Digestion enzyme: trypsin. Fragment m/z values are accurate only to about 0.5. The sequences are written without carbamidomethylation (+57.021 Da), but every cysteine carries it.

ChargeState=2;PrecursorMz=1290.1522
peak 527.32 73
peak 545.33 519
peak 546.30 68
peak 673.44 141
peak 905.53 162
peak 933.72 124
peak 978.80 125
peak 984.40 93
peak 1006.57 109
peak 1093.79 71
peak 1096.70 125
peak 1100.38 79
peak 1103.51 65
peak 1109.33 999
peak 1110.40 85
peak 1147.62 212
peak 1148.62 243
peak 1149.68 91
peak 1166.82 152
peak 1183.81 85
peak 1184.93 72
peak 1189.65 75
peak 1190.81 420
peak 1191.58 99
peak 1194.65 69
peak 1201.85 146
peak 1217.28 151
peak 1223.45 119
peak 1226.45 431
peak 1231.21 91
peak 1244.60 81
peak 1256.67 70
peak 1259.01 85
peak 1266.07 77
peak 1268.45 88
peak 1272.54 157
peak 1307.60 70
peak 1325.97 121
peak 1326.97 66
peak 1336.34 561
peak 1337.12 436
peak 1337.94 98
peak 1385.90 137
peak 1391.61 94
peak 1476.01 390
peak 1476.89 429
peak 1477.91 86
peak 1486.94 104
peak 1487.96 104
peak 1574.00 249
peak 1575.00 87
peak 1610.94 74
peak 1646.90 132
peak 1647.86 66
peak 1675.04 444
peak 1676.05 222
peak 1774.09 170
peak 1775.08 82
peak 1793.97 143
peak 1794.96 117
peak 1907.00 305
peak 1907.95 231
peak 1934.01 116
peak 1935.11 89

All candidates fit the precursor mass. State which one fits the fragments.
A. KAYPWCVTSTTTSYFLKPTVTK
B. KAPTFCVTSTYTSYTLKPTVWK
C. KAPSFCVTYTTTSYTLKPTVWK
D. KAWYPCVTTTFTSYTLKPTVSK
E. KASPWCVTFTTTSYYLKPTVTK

Choice A (KAYPWCVTSTTTSYFLKPTVTK).

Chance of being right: 0.99
Peak labels: y5-H2O+ = 527.32; y5+ = 545.33; y5+ isotope = 546.30; y6+ = 673.44; b7+ = 905.53; y8+ = 933.72; b8+ = 1006.57; b9+ = 1093.79; y9+ = 1096.70; y19-H2O++ = 1100.38; y19++ = 1109.33; y10+ = 1183.81; y10+ isotope = 1184.93; y20++ = 1190.81; b10+ = 1194.65; b21++ or y21-H2O++ = 1217.28; y21++ = 1226.45; y12+ = 1385.90; y13+ = 1486.94; y13+ isotope = 1487.96; y14+ = 1574.00; y14+ isotope = 1575.00; b14+ = 1646.90; b14+ isotope = 1647.86; y15+ = 1675.04; y15+ isotope = 1676.05; y16+ = 1774.09; y16+ isotope = 1775.08; b15+ = 1793.97; b15+ isotope = 1794.96; b16+ = 1907.00; b16+ isotope = 1907.95; y17+ = 1934.01; y17+ isotope = 1935.11